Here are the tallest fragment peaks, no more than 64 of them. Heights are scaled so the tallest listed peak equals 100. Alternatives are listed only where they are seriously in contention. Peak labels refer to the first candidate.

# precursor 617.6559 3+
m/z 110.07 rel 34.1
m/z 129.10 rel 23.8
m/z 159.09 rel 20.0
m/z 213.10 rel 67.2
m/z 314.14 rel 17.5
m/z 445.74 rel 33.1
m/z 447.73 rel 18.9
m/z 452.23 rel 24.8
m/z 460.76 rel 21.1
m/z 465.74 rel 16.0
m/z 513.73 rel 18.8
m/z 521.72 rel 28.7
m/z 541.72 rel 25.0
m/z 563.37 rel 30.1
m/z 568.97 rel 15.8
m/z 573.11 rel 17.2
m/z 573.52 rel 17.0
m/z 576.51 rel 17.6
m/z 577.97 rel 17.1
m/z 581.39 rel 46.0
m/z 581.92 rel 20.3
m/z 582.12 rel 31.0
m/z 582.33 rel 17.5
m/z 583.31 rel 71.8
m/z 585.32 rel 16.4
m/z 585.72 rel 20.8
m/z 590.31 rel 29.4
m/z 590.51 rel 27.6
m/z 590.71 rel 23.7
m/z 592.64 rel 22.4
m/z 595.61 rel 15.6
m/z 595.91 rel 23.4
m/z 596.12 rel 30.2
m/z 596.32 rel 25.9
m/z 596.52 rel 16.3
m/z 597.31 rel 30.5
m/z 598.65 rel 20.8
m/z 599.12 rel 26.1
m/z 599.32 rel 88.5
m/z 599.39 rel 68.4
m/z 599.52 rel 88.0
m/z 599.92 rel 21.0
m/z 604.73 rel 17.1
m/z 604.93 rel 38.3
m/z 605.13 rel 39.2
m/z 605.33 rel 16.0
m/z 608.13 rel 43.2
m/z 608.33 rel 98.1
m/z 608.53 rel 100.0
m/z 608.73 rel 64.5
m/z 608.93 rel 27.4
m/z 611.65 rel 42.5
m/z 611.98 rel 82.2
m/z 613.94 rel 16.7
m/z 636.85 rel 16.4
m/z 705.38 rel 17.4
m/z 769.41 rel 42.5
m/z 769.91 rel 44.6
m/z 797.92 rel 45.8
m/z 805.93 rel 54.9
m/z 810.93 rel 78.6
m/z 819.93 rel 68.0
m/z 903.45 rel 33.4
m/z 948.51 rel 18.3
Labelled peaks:
  110.07 immonium H
  159.09 immonium W
  213.10 y2
  314.14 y3
  452.23 y8(2+)
  590.31 internal-PARHQ
  611.65 prec-H2O(3+)
  611.98 prec-NH3(3+)
  636.85 b11(2+)
  705.38 b12(2+)
  769.41 b13(2+)
  769.91 b13(2+) iso1
  810.93 b14-H2O(2+)
  819.93 b14(2+)
  903.45 y8
  948.51 b8
Peptide: WYKRGGSLPARHQTHG
ID confidence: 0.90
Modifications: none
Chemical formula: C82H123N29O21
Calculated mass: 1849.9448 Da
Explained intensity: 28%
Bonds covered: 5 of 15
Organism: Homo sapiens
Neutral mass: 1849.946 Da
Order taken from the database: W1-L8, P9-R11, H15-G16

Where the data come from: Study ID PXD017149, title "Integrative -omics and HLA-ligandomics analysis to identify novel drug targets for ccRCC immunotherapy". The sample was sourced from Homo sapiens. Sample details: material: tumor tissue; clinical group: clear cell renal cell carcinoma; extract: HLA class II peptides (Tü39 and L243 immunoprecipitation). Data were acquired on peptides that had not been treated with a protease. Tandem mass spectra were obtained on LTQ Orbitrap by means of HCD fragmentation.